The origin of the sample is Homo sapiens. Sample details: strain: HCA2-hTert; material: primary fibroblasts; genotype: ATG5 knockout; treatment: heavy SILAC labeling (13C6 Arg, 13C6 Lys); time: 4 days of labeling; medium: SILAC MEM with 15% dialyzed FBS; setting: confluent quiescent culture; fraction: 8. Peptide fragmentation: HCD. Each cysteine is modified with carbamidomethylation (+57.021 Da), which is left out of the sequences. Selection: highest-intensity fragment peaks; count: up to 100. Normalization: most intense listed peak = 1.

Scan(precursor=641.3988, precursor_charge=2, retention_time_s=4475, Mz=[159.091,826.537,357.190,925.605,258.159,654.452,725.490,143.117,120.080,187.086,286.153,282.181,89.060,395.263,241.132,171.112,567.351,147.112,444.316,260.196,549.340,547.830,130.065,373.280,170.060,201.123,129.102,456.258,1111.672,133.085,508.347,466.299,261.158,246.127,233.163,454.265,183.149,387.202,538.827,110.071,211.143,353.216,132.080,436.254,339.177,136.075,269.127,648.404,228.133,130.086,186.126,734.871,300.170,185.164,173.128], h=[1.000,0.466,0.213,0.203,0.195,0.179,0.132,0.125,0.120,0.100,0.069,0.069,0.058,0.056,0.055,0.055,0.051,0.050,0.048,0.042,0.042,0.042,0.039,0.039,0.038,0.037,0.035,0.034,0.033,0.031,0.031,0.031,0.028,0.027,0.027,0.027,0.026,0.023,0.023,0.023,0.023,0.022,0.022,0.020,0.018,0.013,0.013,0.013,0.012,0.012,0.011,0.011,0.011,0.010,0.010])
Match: GLWVTAPIALLK, 99%
Formula: C63H104N14O14; Calculated monoisotopic mass: 1280.7856 Da; Mass error: -2.0 ppm; Organism: Homo sapiens
Assignments: {"y1": 147.112, "y2": 260.196, "y3": 373.280, "y4": 444.316, "y6": 654.452, "y7": 725.490, "y8": 826.537, "y9": 925.605, "b2": 171.112, "b3": 357.190, "b4": 456.258, "y1-H2O": 129.102, "y1-NH3": 130.086, "y10-NH3++": 547.830, "b3-H2O": 339.177, "a2": 143.117, "internal VT-CO": 173.128, "internal PI-CO": 183.149, "internal VT": 201.123, "internal PI": 211.143, "internal WV-CO": 258.159, "internal API": 282.181, "internal WV": 286.153, "internal LW": 300.170, "internal APIA": 353.216, "internal WVT": 387.202, "internal PIAL": 395.263, "internal PIALL": 508.347, "immonium W": 159.091}